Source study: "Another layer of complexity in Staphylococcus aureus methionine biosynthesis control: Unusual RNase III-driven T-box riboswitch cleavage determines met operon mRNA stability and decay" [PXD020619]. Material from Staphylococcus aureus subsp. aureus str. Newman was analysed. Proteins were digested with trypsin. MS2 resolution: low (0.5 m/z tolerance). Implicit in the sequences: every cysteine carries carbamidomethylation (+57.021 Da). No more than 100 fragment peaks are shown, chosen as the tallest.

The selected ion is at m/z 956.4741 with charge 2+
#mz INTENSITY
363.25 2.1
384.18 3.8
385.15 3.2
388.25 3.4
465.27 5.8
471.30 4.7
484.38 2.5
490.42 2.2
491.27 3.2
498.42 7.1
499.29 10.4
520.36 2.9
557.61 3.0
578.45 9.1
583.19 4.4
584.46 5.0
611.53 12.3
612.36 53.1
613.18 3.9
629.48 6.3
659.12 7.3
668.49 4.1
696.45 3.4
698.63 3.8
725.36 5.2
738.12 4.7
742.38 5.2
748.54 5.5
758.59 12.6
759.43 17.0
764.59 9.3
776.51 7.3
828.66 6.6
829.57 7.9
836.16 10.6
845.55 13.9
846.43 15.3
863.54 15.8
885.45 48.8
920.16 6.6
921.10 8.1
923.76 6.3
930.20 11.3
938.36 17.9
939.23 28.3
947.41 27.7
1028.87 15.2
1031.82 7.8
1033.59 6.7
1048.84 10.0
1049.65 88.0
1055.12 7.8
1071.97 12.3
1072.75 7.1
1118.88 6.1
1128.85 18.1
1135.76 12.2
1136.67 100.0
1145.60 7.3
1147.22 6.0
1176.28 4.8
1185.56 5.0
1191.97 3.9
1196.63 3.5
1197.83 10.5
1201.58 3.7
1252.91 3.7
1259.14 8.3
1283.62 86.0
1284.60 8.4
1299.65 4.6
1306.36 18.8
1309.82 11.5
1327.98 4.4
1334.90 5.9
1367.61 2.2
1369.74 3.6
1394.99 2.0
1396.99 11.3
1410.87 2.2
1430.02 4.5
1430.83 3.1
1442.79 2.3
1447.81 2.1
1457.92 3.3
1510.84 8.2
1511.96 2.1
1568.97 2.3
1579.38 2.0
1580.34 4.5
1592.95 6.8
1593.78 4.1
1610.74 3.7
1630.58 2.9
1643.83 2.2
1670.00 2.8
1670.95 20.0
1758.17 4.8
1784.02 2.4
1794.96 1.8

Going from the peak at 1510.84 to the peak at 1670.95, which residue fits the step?
For a gap of 160.11, the match is cysteine (C) with carbamidomethylation, with residue mass 160.03.

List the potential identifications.
QICNLFSPTSGELYFK[Label:13C(6)15N(2)]
ID confidence: 99%
Runners-up: none in contention

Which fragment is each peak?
[(465.27, "y3"), (578.45, "y4"), (764.59, "y6"), (1049.65, "y9"), (1136.67, "y10"), (1283.62, "y11"), (1396.99, "y12"), (1510.84, "y13"), (1670.95, "y14"), (836.16, "y14++"), (1784.02, "y15"), (629.48, "b5"), (776.51, "b6"), (863.54, "b7"), (1447.81, "b13"), (1610.74, "b14"), (384.18, "b3-H2O"), (498.42, "b4-H2O"), (499.29, "b4-NH3"), (611.53, "b5-H2O"), (612.36, "b5-NH3"), (758.59, "b6-H2O"), (759.43, "b6-NH3"), (845.55, "b7-H2O"), (846.43, "b7-NH3"), (1592.95, "b14-H2O"), (748.54, "a6"), (1033.59, "a9"), (947.41, "precursor-H2O++"), (613.18, "b5-NH3 isotope"), (1284.60, "y11 isotope"), (1511.96, "y13 isotope")]

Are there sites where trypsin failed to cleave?
No missed cleavages.

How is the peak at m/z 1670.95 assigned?
mz=1670.95; ion=y14; description=the last 14 residues (CNLFSPTSGELYFK), charge 1+

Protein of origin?
ABC transporter, ATP-binding protein (NWMN_2353, A0A0H3KAB0), residues 47 to 62.

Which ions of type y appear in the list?
y3, y4, y6, y9, y10, y11, y12, y13, y14 and y15.